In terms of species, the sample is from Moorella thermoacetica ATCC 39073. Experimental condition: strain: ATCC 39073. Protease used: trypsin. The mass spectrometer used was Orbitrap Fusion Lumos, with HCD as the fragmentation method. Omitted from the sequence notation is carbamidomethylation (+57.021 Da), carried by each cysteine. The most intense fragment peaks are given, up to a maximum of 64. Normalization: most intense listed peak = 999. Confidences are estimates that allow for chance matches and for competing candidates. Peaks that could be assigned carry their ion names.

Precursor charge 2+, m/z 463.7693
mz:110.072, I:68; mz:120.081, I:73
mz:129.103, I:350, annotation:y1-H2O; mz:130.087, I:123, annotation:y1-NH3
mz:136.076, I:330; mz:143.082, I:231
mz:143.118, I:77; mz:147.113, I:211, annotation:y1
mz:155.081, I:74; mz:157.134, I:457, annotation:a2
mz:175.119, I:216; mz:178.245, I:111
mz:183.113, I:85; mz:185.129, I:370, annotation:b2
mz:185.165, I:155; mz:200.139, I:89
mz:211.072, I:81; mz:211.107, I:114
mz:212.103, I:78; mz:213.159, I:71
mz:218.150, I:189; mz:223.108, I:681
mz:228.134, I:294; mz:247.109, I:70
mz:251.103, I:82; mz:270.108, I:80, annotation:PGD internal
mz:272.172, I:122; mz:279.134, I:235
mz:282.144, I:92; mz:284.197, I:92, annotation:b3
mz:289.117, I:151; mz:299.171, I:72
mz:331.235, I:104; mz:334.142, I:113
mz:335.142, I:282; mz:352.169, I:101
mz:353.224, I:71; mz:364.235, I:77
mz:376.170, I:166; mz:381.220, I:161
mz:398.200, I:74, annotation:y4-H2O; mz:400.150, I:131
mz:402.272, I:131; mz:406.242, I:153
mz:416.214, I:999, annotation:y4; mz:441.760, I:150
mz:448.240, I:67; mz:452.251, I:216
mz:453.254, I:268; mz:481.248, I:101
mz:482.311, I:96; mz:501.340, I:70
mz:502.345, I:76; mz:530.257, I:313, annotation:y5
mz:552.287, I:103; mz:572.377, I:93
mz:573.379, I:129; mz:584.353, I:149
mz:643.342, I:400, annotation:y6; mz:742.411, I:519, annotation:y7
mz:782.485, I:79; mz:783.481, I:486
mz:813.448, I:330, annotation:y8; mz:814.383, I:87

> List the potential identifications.
LAVLNPGDK
Probability correct: 99%
Other possibilities: n/a

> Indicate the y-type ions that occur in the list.
y1, y4, y5, y6, y7 and y8.

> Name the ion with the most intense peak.
You are looking at y4 at m/z 416.214, which corresponds to the last 4 residues (PGDK), charge 1+.

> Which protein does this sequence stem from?
Serine hydroxymethyltransferase (glyA, Q2RFW7), residues 105 to 113 (not unique: other genes encoding it, 1).